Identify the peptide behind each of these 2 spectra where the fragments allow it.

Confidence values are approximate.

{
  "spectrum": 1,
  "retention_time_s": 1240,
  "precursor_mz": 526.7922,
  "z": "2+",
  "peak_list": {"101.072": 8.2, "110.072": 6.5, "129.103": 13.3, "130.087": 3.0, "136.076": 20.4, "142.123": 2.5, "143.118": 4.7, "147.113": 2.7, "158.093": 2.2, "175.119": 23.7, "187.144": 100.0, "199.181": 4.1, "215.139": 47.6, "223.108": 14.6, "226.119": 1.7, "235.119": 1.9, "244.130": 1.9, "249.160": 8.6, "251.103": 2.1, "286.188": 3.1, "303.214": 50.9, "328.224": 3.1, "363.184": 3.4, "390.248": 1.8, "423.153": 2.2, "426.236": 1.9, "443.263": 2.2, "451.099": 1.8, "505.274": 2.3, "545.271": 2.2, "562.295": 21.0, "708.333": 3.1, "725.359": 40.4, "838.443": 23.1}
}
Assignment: TLIYGN(+0.98)SKR (0.98)
Fragment annotation:
175.119	y1
303.214	y2
390.248	y3
505.274	y4
562.295	y5
725.359	y6
363.184	y6++
838.443	y7
215.139	b2
328.224	b3
158.093	y1-NH3
286.188	y2-NH3
545.271	y5-NH3
708.333	y6-NH3
187.144	a2
423.153	int YGN(+0.98)S
136.076	immonium Y

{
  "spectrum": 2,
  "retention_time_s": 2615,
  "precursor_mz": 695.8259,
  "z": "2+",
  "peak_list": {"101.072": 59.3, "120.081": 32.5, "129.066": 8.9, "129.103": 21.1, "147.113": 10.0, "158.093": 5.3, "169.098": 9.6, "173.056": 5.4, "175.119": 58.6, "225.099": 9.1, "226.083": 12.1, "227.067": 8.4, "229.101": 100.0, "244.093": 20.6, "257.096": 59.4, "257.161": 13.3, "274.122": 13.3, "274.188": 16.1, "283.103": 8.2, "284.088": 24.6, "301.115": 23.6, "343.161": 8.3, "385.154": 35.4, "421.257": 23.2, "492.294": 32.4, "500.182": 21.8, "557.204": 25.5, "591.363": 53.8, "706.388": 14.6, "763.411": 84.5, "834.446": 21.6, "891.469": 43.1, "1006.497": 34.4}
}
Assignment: C(+39.99)LQDGAGDVAFVR (0.75)
Fragment annotation:
175.119	y1
274.188	y2
421.257	y3
492.294	y4
591.363	y5
706.388	y6
763.411	y7
834.446	y8
891.469	y9
1006.497	y10
257.096	b2
385.154	b3
500.182	b4
557.204	b5
158.093	y1-NH3
257.161	y2-NH3
229.101	a2
129.066	int GA
173.056	int DG
244.093	int QD
301.115	int QDG
343.161	int AGDV
101.072	immonium Q
120.081	immonium F

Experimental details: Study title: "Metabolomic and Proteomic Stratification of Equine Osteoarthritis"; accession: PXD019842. The origin of the sample is Equus caballus. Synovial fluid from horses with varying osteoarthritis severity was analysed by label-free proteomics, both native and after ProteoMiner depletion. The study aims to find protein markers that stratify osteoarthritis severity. Conditions of this sample: material: synovial fluid; extract: native (no depletion). Cleavage enzyme: trypsin. Instrument used: Q Exactive.